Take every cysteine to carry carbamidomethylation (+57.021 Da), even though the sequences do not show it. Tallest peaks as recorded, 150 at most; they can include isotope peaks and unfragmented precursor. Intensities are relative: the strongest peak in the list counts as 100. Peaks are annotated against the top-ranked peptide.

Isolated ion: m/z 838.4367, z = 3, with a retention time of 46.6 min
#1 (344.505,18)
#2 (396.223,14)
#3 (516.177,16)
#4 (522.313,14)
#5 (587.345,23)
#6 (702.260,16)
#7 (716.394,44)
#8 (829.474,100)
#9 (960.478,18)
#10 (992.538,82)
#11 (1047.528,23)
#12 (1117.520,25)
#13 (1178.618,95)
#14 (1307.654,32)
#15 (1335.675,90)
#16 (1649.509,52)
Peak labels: 587.35 y(5); 716.39 y(6); 829.47 y(7); 992.54 y(8); 1178.62 y(9); 1307.65 y(10); 1335.68 b(12)
Rank 1: ISLKDGLSQTYEWYLENVVQK, high, 90%
Precursor mass error: +1.3 ppm | Residues the ladder does not order: I1-Y11, N17-K21

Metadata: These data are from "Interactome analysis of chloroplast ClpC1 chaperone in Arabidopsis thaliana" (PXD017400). Organism: Arabidopsis thaliana. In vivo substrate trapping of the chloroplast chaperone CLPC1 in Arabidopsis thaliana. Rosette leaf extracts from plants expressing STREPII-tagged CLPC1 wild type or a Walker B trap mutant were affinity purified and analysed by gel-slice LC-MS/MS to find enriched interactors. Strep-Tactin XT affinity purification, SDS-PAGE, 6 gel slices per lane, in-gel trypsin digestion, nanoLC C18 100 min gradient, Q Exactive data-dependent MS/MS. Protein cleavage by trypsin. Acquisition was done on Q Exactive.